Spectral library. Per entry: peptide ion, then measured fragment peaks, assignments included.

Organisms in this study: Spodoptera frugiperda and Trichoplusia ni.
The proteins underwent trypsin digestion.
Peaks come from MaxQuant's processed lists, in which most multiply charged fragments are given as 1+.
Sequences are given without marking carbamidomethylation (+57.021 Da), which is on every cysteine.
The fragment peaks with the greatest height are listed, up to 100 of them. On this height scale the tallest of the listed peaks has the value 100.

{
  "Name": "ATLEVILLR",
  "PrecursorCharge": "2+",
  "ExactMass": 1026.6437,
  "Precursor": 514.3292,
  "ms2": [[110.060,3],[110.071,22],[112.087,2,"immonium R-17"],[115.086,2],[116.070,1],[120.081,17],[127.086,5],[129.066,2],[129.102,12],[130.086,4],[136.076,9],[141.102,1],[142.122,2],[143.118,14],[145.097,18,"a2"],[147.076,2],[147.113,5],[155.081,7,"b2-18"],[155.093,2],[156.113,1],[157.133,2],[158.092,5,"y1-17"],[169.133,4],[171.112,5],[173.092,15,"b2"],[173.128,3],[175.071,2],[175.119,33,"y1"],[183.055,6],[183.112,3],[183.149,2],[185.128,2],[185.164,7],[187.110,2],[187.144,100],[197.128,7],[199.050,2],[199.180,6],[201.123,4],[211.144,2],[213.159,5],[215.103,1],[215.139,30],[217.060,1],[225.123,2],[227.175,6],[228.134,2],[228.173,1],[229.117,3],[234.602,1],[240.170,2],[242.150,2],[243.133,15],[249.098,3],[254.149,5],[268.166,16,"b3-18"],[271.176,7,"y2-17"],[272.159,14],[286.176,2,"b3"],[288.202,7,"y2"],[296.194,3],[324.192,1,"int. LEV-18"],[325.186,4],[326.244,1,"int. VIL"],[338.180,2],[339.202,3],[342.199,10,"int. LEV"],[344.179,2,"int. TLE"],[357.212,9],[369.219,2],[384.258,4,"y3-17"],[397.207,2,"b4-18"],[401.176,3],[401.286,12,"y3"],[415.218,3,"b4"],[451.265,1],[452.285,2],[455.283,4,"int. LEVI"],[470.297,18,"y8-17(2+)"],[482.308,1],[497.344,2,"y4-17"],[541.333,13],[558.265,2],[598.338,3],[613.439,44,"y5"],[624.369,2],[642.381,23],[665.377,1],[712.459,2],[724.469,7,"y6-18"],[726.387,2],[742.480,49,"y6"],[755.463,3],[763.403,2],[794.473,1],[812.486,38],[839.473,2],[855.565,27,"y7"],[891.463,1],[1002.530,3]]
}
Posterior probability: 99%

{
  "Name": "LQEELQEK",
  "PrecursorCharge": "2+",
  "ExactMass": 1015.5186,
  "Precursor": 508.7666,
  "ms2": [[110.072,74],[112.087,3],[115.087,4],[120.081,37],[127.087,5],[129.066,6],[129.102,47,"y1-18"],[130.050,3],[130.086,20,"y1-17"],[131.118,100],[133.061,5],[136.076,27],[147.077,3],[147.113,32,"y1"],[152.071,4],[158.092,5],[173.129,4],[174.054,5],[175.087,6],[175.119,22],[185.092,3],[187.108,3],[191.083,4],[195.076,8],[197.129,10],[205.097,3],[207.113,3],[208.097,23],[209.105,15],[209.140,3],[212.103,5],[213.087,11],[214.155,6,"a2"],[215.139,4,"int. EL-28"],[223.156,4],[225.123,39,"b2-17"],[226.123,5],[230.093,3],[230.114,6,"int. QE-28"],[231.097,5,"int. EE-28"],[237.136,3],[240.098,11,"int. QE-18"],[240.135,10],[241.082,25,"int. EE-18"],[242.150,61,"b2"],[243.134,3,"int. EL"],[244.165,3],[249.100,3],[258.109,21,"int. QE"],[258.145,32,"y2-18"],[259.092,24,"int. EE"],[276.155,32,"y2"],[278.125,6],[296.137,5],[324.152,7],[326.171,8],[330.672,6],[344.669,16],[353.183,7,"b3-18"],[354.165,19,"b3-17"],[370.124,17],[371.193,19,"b3"],[372.176,8,"int. EEL"],[386.204,23,"y3-18"],[387.189,42,"y3-17"],[391.207,5],[404.214,23,"y3"],[431.238,4],[434.216,3],[437.203,6],[455.213,7],[465.197,3],[482.217,7],[483.208,9,"b4-17"],[484.269,5],[491.245,4],[500.230,10,"b4"],[517.299,36,"y4"],[551.272,10],[562.273,4],[567.312,3],[583.338,3],[610.283,3],[611.270,6],[628.332,7,"y5-18"],[638.326,5],[643.318,11],[646.342,23,"y5"],[660.345,3],[688.331,6],[698.358,6],[700.312,3],[739.338,3],[740.361,7],[757.371,22,"y6-18"],[775.383,61,"y6"],[869.387,3],[885.431,46,"y7-18"],[886.416,40,"y7-17"],[903.441,10,"y7"]]
}
Posterior probability: 99%